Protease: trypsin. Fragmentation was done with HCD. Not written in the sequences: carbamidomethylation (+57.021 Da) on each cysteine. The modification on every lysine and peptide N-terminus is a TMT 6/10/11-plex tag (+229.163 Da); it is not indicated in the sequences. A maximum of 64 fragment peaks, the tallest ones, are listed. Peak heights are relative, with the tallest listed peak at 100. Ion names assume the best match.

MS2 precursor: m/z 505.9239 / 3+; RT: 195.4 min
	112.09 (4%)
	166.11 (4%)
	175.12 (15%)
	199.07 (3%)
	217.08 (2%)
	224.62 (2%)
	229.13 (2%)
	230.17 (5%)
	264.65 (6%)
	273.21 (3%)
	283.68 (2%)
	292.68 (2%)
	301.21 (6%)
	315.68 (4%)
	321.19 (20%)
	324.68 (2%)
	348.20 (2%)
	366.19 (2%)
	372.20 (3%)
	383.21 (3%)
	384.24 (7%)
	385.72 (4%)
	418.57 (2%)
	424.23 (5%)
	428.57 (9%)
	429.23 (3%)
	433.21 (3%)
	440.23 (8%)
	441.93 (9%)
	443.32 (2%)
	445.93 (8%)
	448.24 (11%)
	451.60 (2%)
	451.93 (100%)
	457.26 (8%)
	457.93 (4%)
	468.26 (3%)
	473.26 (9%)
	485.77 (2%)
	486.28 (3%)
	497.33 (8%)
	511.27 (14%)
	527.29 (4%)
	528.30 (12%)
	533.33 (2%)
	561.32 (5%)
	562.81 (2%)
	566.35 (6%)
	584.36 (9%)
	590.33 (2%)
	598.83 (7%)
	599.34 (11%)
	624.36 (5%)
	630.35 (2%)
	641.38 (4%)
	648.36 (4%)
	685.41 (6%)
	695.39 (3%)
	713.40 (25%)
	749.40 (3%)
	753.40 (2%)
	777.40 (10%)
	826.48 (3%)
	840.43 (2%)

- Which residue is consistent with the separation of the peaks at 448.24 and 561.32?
  Gap 113.08: leucine or isoleucine (L/I), residue mass 113.08.

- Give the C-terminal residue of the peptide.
  Residue: arginine (R).

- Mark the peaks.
  - 175.12: y1+ +R
- 166.11: y2++ +R
- 301.21: b1+ +A
- 448.24: b2+ +M(+15.99)
- 561.32: b3+ +L
- 648.36: b4+ +S
- 777.40: b5+ +E
- 457.26: y4-H3PO4+
- 229.13: y4-H3PO4++
- 528.30: y5-H3PO4+
- 264.65: y5-H3PO4++
- 641.38: y6-H3PO4+
- 321.19: y6-H3PO4++
- 385.72: y7-H3PO4++
- 429.23: y8-H3PO4++
- 485.77: y9-H3PO4++
- 384.24: b2-CH4SO+
- 497.33: b3-CH4SO+
- 584.36: b4-CH4SO+
- 630.35: b4-H2O+
- 713.40: b5-CH4SO+
- 826.48: b6-CH4SO+
- 273.21: a1+
- 533.33: a3+
- 749.40: a5+
- 473.26: prec-H3PO4+++
- 112.09: imm. R-NH3
- 230.17: tag ion

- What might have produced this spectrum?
  AM(+15.99)LSELAGS(+79.97)RR, probability 99%